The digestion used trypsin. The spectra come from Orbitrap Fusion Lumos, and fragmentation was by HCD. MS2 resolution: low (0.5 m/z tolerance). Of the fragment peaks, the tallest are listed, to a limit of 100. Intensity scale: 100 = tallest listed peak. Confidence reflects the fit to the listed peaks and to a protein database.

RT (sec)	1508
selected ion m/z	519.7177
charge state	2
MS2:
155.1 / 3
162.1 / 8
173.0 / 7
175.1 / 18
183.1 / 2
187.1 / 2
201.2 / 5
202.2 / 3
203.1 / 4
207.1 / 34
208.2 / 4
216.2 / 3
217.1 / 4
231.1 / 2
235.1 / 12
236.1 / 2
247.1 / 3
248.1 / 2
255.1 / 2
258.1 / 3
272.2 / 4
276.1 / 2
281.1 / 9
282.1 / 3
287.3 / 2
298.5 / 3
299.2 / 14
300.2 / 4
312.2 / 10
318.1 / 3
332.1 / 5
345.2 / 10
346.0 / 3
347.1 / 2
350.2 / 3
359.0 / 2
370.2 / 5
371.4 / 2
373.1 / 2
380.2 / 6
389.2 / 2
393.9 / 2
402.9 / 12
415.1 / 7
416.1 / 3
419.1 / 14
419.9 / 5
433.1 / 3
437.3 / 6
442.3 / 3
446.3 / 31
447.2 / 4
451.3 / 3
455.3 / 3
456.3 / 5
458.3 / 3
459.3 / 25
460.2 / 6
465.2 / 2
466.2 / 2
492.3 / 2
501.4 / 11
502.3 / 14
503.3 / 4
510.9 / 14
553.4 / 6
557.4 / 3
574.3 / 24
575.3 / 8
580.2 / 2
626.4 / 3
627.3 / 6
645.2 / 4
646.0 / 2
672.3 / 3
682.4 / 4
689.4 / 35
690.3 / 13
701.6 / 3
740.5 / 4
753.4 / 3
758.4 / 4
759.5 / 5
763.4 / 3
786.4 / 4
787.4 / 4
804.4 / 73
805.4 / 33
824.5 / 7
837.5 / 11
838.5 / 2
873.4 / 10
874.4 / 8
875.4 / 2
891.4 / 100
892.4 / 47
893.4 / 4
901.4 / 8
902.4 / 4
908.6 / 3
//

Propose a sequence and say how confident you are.
FSDDDFHR, confident

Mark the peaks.
- y1, 175.1
- a2, 207.1
- b2-H2O, 217.1
- b2, 235.1
- y2, 312.2
- b3-H2O, 332.1
- y5^2+, 345.2
- b3, 350.2
- y6^2+, 402.9
- y3-NH3, 442.3
- y7^2+, 446.3
- y3, 459.3
- y3 isotope, 460.2
- b4, 465.2
- parent-H2O^2+, 510.9
- y4, 574.3
- y4 isotope, 575.3
- b5, 580.2
- y5-NH3, 672.3
- y5, 689.4
- y5 isotope, 690.3
- y6-H2O, 786.4
- y6, 804.4
- y6 isotope, 805.4
- y7-H2O, 873.4
- y7, 891.4
- y7 isotope, 892.4

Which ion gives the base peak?
mz=891.4; ion=y7; description=the last 7 residues (SDDDFHR), charge 1+